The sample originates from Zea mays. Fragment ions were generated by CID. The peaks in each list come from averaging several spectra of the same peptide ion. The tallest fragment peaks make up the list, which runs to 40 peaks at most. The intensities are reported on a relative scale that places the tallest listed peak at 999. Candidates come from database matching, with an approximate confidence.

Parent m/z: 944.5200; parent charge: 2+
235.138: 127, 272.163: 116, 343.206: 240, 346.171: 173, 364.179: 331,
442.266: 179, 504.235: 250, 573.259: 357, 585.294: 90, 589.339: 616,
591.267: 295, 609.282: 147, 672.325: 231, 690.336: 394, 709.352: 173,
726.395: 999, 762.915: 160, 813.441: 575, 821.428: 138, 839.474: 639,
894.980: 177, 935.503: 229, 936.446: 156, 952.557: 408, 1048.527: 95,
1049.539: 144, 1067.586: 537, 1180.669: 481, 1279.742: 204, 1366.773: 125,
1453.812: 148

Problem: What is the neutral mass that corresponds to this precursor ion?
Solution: Taking the proton mass 1.00728 off the m/z and then multiplying by 2 gives 1887.025 Da.

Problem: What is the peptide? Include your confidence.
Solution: VYTASSVIDLLHFVAPR 99%

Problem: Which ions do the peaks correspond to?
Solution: 726.395 -> y6, 839.474 -> y7, 589.339 -> y5, 813.441 -> y15++, 1067.586 -> y9, 1180.669 -> y10, 952.557 -> y8, 690.336 -> b7-H2O, 364.179 -> b3, 591.267 -> b6-H2O, 504.235 -> b5-H2O, 343.206 -> y3, 935.503 -> parent-H2O++, 1279.742 -> y11, 442.266 -> y4, 894.980 -> y16++, 346.171 -> b3-H2O, 709.352 -> y6-NH3, 762.915 -> y14++, 936.446 -> b9, 1453.812 -> y13, 609.282 -> b6, 1049.539 -> b10, 821.428 -> b8, 235.138 -> a2, 1366.773 -> y12, 272.163 -> y2

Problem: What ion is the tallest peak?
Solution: Assignment for m/z 726.395: y6, i.e. the last 6 residues (HFVAPR), charge 1+.

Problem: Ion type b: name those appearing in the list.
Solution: b3, b6, b8, b9 and b10.

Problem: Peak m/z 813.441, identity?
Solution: The peak at m/z 813.441 comes from y15++, that is, the last 15 residues (TASSVIDLLHFVAPR), charge 2+.